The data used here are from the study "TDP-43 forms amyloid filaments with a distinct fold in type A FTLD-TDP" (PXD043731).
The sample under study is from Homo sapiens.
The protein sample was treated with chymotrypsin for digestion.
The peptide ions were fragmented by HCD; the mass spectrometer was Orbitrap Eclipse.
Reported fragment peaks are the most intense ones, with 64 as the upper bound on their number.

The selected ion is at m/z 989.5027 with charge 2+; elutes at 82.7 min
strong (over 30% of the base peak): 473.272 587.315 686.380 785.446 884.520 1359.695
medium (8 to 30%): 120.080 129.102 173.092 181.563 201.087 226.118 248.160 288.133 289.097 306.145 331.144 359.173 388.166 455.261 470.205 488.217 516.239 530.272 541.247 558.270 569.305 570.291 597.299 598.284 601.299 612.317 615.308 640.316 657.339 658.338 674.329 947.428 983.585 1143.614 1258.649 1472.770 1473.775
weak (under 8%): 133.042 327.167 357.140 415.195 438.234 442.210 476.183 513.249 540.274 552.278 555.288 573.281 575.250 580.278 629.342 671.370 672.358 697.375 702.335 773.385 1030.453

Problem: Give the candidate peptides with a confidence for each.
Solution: EAFGTLTDC[Carbamidomethyl]VVVVNPQTK
Confidence in the match: 99%

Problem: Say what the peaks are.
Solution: {"y2": 248.160, "y4": 473.272, "y5": 587.315, "y6": 686.380, "y7": 785.446, "y8": 884.520, "y9": 983.585, "y10": 1143.614, "y11": 1258.649, "y12": 1359.695, "y13": 1472.770, "b2": 201.087, "y1-H2O": 129.102, "y4-H2O": 455.261, "y5-H2O": 569.305, "y5-NH3": 570.291, "b5-H2O": 488.217, "b6-H2O": 601.299, "b7-H2O": 702.335, "a2": 173.092, "PQ internal": 226.118, "FGT-H2O internal": 288.133, "FGT internal": 306.145, "PQT internal": 327.167, "C[Carbamidomethyl]VV internal": 359.173, "TDC[Carbamidomethyl]V internal": 476.183, "immonium F": 120.080, "immonium C(cam)": 133.042, "y13 iso1": 1473.775}

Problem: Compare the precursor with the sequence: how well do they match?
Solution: With a calculated m/z of 989.5011, the error comes to +1.6 ppm.

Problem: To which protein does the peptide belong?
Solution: Heterogeneous nuclear ribonucleoprotein A0 (HNRNPA0, Q13151), residues 28 to 45.